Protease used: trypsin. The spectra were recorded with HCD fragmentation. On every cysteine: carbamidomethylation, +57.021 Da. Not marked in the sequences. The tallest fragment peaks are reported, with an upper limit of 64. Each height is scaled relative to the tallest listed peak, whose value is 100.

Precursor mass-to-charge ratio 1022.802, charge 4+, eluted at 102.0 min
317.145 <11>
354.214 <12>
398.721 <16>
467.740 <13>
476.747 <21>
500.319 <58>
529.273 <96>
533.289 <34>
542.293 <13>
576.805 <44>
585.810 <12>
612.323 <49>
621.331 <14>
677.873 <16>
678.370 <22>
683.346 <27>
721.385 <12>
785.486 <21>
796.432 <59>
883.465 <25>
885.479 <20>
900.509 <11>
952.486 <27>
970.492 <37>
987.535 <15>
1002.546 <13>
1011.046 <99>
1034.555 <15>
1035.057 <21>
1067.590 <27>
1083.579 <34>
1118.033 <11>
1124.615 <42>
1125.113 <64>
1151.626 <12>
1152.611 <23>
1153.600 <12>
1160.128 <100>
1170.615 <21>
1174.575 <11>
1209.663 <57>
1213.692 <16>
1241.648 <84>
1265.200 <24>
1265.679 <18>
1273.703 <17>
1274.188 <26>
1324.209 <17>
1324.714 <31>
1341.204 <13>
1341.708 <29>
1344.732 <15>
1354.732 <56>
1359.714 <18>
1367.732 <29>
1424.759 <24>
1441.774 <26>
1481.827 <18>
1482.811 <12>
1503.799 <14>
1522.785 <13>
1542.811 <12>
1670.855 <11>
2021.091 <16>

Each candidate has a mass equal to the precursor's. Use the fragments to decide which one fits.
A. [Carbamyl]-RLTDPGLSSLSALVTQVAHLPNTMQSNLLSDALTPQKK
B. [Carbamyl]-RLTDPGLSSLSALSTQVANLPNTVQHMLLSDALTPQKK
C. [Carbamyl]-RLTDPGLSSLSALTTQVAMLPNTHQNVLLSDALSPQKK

Option B: [Carbamyl]-RLTDPGLSSLSALSTQVANLPNTVQHMLLSDALTPQKK. The number of matched b and y ions is 22 for A, 35 for B and 17 for C.

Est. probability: 0.99
Peak labels:
- STQ internal, 317.145
- PQK internal, 354.214
- b7^2+, 398.721
- b9-H2O^2+, 476.747
- y4, 500.319
- b4, 529.273
- b10-H2O^2+, 533.289
- b10^2+, 542.293
- b11-H2O^2+, 576.805
- b11^2+, 585.810
- b12-H2O^2+, 612.323
- b12^2+, 621.331
- b13^2+, 677.873
- b13^2+ iso1, 678.370
- b6, 683.346
- b14^2+, 721.385
- y7, 785.486
- b7, 796.432
- b8, 883.465
- b17^2+, 885.479
- y8, 900.509
- b9-H2O, 952.486
- b9, 970.492
- y9, 987.535
- y28^3+, 1002.546
- y18^2+, 1011.046
- b20^2+, 1034.555
- b20^2+ iso1, 1035.057
- y19^2+, 1067.590
- b10, 1083.579
- y20^2+, 1124.615
- y20^2+ iso1, 1125.113
- y21-NH3^2+, 1151.626
- b11-H2O, 1152.611
- b11-NH3, 1153.600
- y21^2+, 1160.128
- b11, 1170.615
- y22^2+, 1209.663
- b12, 1241.648
- y23-NH3^2+, 1265.200
- y23^2+, 1273.703
- y24^2+, 1324.209
- y24^2+ iso1, 1324.714
- b13, 1354.732
- y25^2+, 1367.732
- b14-NH3, 1424.759
- b14, 1441.774
- y13, 1481.827
- b15, 1542.811
- b16, 1670.855
- y18, 2021.091